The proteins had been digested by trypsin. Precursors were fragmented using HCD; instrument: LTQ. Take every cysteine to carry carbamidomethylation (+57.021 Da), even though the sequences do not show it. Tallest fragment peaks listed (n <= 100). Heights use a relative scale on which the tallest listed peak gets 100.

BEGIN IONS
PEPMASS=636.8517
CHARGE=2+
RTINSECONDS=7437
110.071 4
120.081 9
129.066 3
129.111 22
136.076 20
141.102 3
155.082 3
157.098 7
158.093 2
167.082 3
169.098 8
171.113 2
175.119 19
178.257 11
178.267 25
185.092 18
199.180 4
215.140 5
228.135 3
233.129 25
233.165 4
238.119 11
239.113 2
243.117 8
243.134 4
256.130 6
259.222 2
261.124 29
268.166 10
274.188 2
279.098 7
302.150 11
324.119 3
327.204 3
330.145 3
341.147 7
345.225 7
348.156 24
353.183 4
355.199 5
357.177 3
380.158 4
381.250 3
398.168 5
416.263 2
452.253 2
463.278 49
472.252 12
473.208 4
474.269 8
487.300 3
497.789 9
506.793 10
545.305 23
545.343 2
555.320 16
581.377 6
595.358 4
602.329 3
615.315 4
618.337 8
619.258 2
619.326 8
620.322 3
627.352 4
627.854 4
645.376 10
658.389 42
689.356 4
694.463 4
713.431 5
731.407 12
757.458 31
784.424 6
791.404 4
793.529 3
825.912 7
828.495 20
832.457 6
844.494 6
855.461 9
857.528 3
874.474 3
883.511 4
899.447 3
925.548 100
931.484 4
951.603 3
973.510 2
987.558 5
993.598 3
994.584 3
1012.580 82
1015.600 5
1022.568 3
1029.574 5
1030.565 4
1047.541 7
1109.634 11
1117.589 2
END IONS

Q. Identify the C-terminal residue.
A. Arginine, written R.

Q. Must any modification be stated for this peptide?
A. None to report.

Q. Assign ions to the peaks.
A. 175.119 -> y1 | 274.188 -> y2 | 345.225 -> y3 | 474.269 -> y4 | 545.305 -> y5 | 658.389 -> y6 | 757.458 -> y7 | 828.495 -> y8 | 925.548 -> y9 | 463.278 -> y9++ | 1012.580 -> y10 | 506.793 -> y10++ | 1109.634 -> y11 | 555.320 -> y11++ | 261.124 -> b2 | 348.156 -> b3 | 615.315 -> b6 | 158.093 -> y1-NH3 | 497.789 -> y10-H2O++ | 330.145 -> b3-H2O | 233.129 -> a2 | 141.102 -> internal PA-CO | 157.098 -> internal PS-CO | 167.082 -> internal PS-H2O | 169.098 -> internal PA | 171.113 -> internal AV | 185.092 -> internal PS | 238.119 -> internal SPA-H2O | 256.130 -> internal SPA | 268.166 -> internal PAV | 353.183 -> internal PSPA | 355.199 -> internal SPAV | 381.250 -> internal PAVL | 452.253 -> internal PSPAV | 136.076 -> immonium Y

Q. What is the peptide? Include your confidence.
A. YPSPAVLAEAVR
ID confidence: firm

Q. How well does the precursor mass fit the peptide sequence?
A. The expected m/z is 636.8510, making the error +1.1 ppm.

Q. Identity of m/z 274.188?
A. mz=274.188; ion=y2; description=the last 2 residues (VR), charge 1+